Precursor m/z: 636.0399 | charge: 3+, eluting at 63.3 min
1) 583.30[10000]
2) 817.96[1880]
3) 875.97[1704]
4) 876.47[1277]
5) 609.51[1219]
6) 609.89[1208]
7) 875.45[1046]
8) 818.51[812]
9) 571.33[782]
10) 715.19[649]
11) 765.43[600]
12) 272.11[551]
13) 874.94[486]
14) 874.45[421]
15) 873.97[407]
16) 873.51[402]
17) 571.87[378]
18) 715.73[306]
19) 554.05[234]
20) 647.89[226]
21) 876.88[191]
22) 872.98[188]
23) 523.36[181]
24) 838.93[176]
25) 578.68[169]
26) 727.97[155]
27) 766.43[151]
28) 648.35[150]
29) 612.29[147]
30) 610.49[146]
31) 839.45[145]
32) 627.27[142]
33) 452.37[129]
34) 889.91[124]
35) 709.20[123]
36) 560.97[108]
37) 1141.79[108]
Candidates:
1. (+304.21)-FAIEPK(+304.21)PNEPR (highly likely)
Mods: a TMTpro tag on the N-terminus and a TMTpro tag on K6 | Monoisotopic mass: 1905.0969 Da | Precursor mass error: +0.5 ppm | Explained intensity: 16% | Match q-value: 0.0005 | Observed mass: 1905.098 Da | Order not fixed by the main ion series: F1-E4, P5-K6, P7-E9, P10-R11
Assigned peaks: y2 at 272.11, y7²⁺ at 571.33, y5 at 612.29, b6²⁺ at 647.89, b4 at 765.43, b4 iso1 at 766.43, b9²⁺ at 817.96

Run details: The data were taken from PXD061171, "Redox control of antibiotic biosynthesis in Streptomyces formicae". Organism of origin: Streptomyces formicae. Experimental condition: material: whole-cell biomass; medium: SFM agar; time: 5 days growth. The protein sample was treated with trypsin for digestion. Run on Orbitrap Eclipse, fragmented with CID. Fragment tolerance: 0.5 m/z.